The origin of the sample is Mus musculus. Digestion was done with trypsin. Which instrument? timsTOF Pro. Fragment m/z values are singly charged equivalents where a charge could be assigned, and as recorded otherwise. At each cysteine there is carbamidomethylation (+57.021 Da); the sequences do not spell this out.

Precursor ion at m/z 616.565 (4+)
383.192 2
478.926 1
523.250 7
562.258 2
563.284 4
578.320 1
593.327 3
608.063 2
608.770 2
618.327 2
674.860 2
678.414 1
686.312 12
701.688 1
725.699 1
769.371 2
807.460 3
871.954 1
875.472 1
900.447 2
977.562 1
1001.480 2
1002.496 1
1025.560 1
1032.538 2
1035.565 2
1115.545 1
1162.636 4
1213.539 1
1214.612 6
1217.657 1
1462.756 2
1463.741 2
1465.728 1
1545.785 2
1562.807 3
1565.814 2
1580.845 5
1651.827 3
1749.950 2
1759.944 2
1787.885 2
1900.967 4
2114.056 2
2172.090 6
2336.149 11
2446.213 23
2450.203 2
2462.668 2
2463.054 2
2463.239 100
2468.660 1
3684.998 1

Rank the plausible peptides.
KYAAELHLVHWNTK[hydroxyisobutyryl]YGDFGK, highly likely

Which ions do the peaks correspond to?
y5 = 523.250; b5 = 563.284; b14+++ = 593.327; b11++ = 674.860; y6 = 686.312; y12++ = 769.371; y7 = 900.447; y8 = 1001.480; b9 = 1025.560; y9 = 1115.545; b10 = 1162.636; b12 = 1462.756; b13-H2O = 1545.785; b14-H2O = 1759.944; y14 = 1787.885; y15 = 1900.967; y18 = 2172.090; precursor = 2463.239

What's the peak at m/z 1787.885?
m/z 1787.885, ion y14, the last 14 residues (HLVHWNTKYGDFGK), charge 1+.

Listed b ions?
b5, b9, b10, b11, b12 and b14.